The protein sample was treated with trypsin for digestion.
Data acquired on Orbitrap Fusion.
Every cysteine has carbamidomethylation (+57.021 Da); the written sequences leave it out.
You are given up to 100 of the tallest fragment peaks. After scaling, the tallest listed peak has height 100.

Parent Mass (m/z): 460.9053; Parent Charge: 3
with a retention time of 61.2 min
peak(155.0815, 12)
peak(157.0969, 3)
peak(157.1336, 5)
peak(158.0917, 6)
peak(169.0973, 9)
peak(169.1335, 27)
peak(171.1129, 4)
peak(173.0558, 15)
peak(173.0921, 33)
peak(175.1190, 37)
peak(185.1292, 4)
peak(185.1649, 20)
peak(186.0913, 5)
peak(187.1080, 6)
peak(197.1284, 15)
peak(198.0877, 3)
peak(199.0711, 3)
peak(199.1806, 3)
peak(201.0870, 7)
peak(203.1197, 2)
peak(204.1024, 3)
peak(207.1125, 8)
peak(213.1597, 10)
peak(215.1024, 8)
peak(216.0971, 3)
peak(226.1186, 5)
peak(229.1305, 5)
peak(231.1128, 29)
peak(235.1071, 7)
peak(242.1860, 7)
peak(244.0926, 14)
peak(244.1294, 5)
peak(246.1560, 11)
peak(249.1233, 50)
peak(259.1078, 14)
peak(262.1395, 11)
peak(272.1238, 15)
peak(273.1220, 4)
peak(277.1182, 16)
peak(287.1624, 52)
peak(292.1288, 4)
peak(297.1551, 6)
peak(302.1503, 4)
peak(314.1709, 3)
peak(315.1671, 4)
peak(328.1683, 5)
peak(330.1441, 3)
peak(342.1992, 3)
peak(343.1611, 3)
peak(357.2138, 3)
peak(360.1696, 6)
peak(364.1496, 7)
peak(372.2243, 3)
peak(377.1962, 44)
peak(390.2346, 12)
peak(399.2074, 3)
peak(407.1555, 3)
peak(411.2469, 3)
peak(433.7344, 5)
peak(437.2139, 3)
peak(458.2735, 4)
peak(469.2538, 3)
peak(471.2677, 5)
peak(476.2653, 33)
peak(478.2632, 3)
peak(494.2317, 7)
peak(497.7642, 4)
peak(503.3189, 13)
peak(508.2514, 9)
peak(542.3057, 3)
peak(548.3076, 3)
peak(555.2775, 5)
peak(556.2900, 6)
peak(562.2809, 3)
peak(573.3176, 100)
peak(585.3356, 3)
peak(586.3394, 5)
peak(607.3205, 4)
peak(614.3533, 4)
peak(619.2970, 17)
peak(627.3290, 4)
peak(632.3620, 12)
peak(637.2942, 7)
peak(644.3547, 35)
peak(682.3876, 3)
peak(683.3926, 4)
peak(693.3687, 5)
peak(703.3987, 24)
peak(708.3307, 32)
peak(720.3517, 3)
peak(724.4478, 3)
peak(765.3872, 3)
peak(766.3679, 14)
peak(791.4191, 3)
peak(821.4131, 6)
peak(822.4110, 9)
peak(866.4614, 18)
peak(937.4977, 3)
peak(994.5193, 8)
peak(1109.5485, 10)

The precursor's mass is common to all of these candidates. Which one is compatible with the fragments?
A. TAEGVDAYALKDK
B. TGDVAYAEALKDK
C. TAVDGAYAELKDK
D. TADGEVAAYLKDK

Option C. The counts of b and y ions that match are 4 for A, 6 for B, 14 for C and 4 for D.

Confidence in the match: very high
Peak identities: b2 at 173.0921, y6 at 703.3987, y7 at 866.4614, y4 at 503.3189, y3 at 390.2346, b2-H2O at 155.0815, y5 at 632.3620, y2 at 262.1395, y10 at 1109.5485, y9 at 994.5193, y3-NH3++ at 187.1080, y2-H2O at 244.1294, y7++ at 433.7344, y10++ at 555.2775, y9++ at 497.7642, y5-H2O at 614.3533, y3-H2O at 372.2243, y8 at 937.4977, y8++ at 469.2538
Probable co-eluting peptide: EFAPVMAR (2+, m/z 460.74): y1 at 175.1190, y2 at 246.1560, b2 at 277.1182, y3 at 377.1962, y4 at 476.2653, y5 at 573.3176, y6 at 644.3547, y7 at 791.4191